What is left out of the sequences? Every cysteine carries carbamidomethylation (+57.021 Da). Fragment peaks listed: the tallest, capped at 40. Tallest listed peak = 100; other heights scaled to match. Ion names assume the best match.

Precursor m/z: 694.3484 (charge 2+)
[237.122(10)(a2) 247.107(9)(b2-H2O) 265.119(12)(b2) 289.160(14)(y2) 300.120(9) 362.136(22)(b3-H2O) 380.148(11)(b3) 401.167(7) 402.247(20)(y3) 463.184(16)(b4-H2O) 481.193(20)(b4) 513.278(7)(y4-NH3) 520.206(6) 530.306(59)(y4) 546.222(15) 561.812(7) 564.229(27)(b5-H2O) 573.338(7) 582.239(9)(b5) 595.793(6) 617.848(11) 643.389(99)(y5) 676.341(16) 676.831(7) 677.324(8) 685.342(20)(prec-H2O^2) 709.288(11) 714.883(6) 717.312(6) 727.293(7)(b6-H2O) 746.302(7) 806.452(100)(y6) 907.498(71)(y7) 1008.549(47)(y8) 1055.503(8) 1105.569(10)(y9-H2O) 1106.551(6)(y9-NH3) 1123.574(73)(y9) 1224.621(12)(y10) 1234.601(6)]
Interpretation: YTDTTYIQLNR (very high, 99%)
PTMs: none
Precursor mass error: +3.1 ppm
Intensity explained: 83%
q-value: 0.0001
Order taken from the database: N10-R11

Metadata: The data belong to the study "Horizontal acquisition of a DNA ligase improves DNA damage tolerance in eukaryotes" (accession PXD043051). Sample origin: Adineta vaga. Conditions of this sample: material: whole animal soluble protein extract. Digest: trypsin. Acquisition instrument: timsTOF Pro.